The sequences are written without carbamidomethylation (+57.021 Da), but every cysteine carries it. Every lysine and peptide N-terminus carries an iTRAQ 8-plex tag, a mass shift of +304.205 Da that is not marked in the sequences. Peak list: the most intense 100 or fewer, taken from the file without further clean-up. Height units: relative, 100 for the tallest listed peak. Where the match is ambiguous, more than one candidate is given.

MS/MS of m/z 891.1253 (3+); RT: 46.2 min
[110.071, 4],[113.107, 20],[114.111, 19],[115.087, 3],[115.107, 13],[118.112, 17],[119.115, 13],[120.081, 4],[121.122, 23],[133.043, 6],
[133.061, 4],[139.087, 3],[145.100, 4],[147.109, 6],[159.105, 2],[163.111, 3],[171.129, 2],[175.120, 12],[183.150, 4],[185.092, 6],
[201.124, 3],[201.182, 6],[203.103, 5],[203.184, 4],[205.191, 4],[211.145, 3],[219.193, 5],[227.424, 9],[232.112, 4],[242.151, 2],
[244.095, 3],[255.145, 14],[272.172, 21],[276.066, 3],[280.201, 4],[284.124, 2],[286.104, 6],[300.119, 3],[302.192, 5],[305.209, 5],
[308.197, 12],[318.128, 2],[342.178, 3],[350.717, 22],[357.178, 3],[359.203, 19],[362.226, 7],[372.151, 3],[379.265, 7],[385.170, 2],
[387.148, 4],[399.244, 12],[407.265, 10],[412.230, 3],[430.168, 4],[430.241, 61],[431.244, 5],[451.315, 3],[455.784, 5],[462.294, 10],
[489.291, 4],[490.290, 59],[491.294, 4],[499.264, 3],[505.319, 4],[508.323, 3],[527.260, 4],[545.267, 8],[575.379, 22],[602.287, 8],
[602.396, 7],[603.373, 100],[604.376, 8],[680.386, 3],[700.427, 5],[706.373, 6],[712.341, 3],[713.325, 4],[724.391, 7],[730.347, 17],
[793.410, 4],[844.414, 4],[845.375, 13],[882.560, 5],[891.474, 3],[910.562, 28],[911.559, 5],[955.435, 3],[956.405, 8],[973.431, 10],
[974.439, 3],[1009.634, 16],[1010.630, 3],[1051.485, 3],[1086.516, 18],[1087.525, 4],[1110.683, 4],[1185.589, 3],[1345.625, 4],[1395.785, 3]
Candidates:
* GQIPPLVTTDCVIQDQGN[Deamidated]ASPR	99%
Mods: deamidation on N18 | Chemical formula: C106[13C]7H187N32[15N]O39S | Monoisotopic mass: 2670.3590 Da | Error: -1.8 ppm | Explained intensity: 76% | Protein's organism: Capra hircus | Precursor neutral mass: 2670.354 Da
Interpreted peaks: reporter at 113.11, reporter at 114.11, reporter at 115.11, reporter at 118.11, reporter at 119.12, reporter at 121.12, imm C(cam) at 133.04, y(1) at 175.12, internal IP-CO at 183.15, internal SP at 185.09, internal VT at 201.12, internal TT at 203.10, internal IP at 211.15, internal QI at 242.15, internal QD at 244.10, y(2)-NH3 at 255.15, y(2) at 272.17, internal DC at 276.07, internal TTD-H2O at 300.12, internal IPP at 308.20, internal TTD at 318.13, y(3)-NH3 at 342.18, internal IQD at 357.18, y(3) at 359.20, internal QDQ at 372.15, internal PPLV at 407.27, y(4)-H2O at 412.23, y(4) at 430.24, y(4) 13C at 431.24, a(2) at 462.29, b(2) at 490.29, b(2) 13C at 491.29, y(5)-H2O at 527.26, y(5) at 545.27, a(3) at 575.38, y(6) at 602.29, b(3) at 603.37, b(3) 13C at 604.38, b(4) at 700.43, y(7)-H2O at 712.34, y(7)-NH3 at 713.33, y(7) at 730.35, y(8) at 845.38, b(6) at 910.56, b(6) 13C at 911.56, y(9)-H2O at 955.44, y(9)-NH3 at 956.41, y(9) at 973.43, y(9) 13C at 974.44, b(7) at 1009.63, b(7) 13C at 1010.63, y(10) at 1086.52, y(10) 13C at 1087.53, b(8) at 1110.68, y(11) at 1185.59, y(12) at 1345.63

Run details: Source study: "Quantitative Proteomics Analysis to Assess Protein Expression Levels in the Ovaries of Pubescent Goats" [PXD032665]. Taxonomy: Capra hircus. Experimental condition: strain: Anhui white goat; material: ovary; itraq mix: prepubertal and pubertal ovaries. The enzyme used for digestion was trypsin. Source instrument: Q Exactive HF.